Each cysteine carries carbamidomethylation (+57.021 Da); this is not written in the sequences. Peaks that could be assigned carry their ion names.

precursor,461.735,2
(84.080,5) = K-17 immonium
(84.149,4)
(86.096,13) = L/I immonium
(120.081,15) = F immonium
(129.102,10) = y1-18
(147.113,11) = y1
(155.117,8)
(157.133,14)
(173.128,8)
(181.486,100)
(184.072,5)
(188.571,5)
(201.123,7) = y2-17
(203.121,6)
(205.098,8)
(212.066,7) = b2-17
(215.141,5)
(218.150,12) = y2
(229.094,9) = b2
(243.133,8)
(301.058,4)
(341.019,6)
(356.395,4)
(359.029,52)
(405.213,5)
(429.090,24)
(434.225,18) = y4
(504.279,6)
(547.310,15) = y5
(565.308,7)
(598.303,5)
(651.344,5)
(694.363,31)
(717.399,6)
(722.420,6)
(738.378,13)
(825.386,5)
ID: NNFLTDAK
Posterior probability: 99%
Chemical formula: C40H63N11O14; Theoretical neutral mass: 921.4556 Da; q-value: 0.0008; Source protein: Serrate RNA effector molecule homolog (SRRT, Q9BXP5); Residues: 751-758; Protein's organism: Homo sapiens; Measured neutral mass: 921.455 Da; Termini: one end was not made by the enzyme; Order not shown by the fragments: T5-D6

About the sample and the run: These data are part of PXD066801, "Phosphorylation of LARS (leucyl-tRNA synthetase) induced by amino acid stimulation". Species sampled: Homo sapiens. Sample conditions: strain: HEK293T; material: cells; genotype: overexpression of FLAG-tagged LARS; extract: anti-FLAG affinity purification, in-gel digest of LARS band. The peptides come from proteins digested with trypsin. Recorded on Orbitrap Eclipse.